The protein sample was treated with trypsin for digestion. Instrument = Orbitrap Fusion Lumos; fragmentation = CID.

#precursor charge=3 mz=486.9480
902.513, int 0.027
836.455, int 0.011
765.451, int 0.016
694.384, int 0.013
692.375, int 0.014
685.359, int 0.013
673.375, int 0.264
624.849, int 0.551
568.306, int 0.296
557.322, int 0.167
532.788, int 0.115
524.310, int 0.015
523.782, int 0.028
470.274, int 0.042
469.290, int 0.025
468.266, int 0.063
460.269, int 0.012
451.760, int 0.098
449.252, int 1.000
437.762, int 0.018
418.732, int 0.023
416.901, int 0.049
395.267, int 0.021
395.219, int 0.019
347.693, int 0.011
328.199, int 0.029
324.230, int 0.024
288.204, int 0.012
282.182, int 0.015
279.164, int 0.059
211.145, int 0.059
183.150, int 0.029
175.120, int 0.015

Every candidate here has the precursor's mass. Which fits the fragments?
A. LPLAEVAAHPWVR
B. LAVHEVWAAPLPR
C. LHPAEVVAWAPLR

Selected: A, LPLAEVAAHPWVR.

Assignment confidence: 99%
Explained peaks:
- 175.120: y1
- 460.269: y3
- 557.322: y4
- 279.164: y4(2+)
- 694.384: y5
- 347.693: y5(2+)
- 836.455: y7
- 418.732: y7(2+)
- 468.266: y8(2+)
- 532.788: y9(2+)
- 568.306: y10(2+)
- 624.849: y11(2+)
- 416.901: y11(3+)
- 673.375: y12(2+)
- 449.252: y12(3+)
- 211.145: b2
- 324.230: b3
- 395.267: b4
- 524.310: b5
- 765.451: b8
- 902.513: b9
- 451.760: b9(2+)
- 523.782: y9-18(2+)
- 183.150: a2
- 282.182: internal PLA